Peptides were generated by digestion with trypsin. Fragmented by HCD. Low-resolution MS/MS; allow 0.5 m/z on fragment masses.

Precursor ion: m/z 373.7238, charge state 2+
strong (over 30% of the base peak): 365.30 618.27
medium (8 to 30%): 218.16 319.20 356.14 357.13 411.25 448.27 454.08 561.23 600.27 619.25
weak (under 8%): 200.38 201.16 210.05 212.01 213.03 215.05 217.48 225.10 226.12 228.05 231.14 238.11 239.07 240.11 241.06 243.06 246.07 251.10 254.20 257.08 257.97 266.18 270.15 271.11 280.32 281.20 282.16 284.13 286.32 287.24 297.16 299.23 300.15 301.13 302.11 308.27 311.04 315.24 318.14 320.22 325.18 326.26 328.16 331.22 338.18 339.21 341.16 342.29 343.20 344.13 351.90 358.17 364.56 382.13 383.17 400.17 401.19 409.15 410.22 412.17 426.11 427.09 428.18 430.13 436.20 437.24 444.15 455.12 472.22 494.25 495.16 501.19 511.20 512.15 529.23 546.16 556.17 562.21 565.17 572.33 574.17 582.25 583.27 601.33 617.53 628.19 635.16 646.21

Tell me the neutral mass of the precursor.
745.433 Da. Working: subtract the proton mass 1.00728 from the m/z, then multiply by 2.

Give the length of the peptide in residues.
7 amino acid residues.

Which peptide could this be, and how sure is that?
KGLETAK
Conf.: confident

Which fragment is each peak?
218.16 y2, 282.16 b3-NH3, 299.23 b3, 319.20 y3, 410.22 b4-H2O, 411.25 b4-NH3, 412.17 b4-NH3 isotope, 428.18 b4, 430.13 y4-H2O, 448.27 y4, 511.20 b5-H2O, 529.23 b5, 561.23 y5, 562.21 y5 isotope, 582.25 b6-H2O, 600.27 b6, 618.27 y6, 619.25 y6 isotope

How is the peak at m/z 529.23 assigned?
The signal at m/z 529.23 is annotated b5: the first 5 residues (KGLET), charge 1+.

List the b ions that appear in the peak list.
b3, b4, b5 and b6.